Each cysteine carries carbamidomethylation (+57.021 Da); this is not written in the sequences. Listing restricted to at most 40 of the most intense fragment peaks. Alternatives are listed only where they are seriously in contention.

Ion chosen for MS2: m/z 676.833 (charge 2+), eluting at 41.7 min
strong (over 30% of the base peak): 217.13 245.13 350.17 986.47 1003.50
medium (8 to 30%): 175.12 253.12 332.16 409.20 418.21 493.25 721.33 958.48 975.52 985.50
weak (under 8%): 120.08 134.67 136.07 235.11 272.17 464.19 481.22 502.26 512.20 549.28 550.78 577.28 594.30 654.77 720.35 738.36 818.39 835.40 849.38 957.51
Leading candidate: QAGSHLSGPPAPFS
Certainty: 0.99
Modified residues: none | Monoisotopic mass: 1351.6521 Da | Share of listed intensity explained: 86% | Cleavages seen: 7 of 13 | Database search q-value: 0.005 | From protein: Laminin subunit alpha-5 (LAMA5, A0A8C0Z4K3) | Protein's organism: Canis lupus | Precursor neutral mass: 1351.651 Da
Explained peaks: y3 = 350.17, int PF-CO = 217.13, int PF = 245.13, b11 = 1003.50, b11-NH3 = 986.47, y3-H2O = 332.16, b11-H2O = 985.50, y2 = 253.12, b9-H2O++ = 409.20, b9++ = 418.21, b11-H2O++ = 493.25, b8-NH3 = 721.33, y12++ = 577.28, b6 = 594.30, b9-NH3 = 818.39, b12++ = 550.78, b9 = 835.40, b11++ = 502.26, b8-H2O = 720.35, imm. F = 120.08, b5-NH3 = 464.19, b5 = 481.22, b8 = 738.36, y2-H2O = 235.11

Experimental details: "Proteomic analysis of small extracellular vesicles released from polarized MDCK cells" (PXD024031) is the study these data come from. The material is from Canis lupus familiaris. Experimental condition: strain: MDCK; material: small extracellular vesicles (100,000 g pellet) from conditioned medium; medium: culture medium without fetal bovine serum. The digesting enzyme was trypsin. Spectrometer: Q Exactive.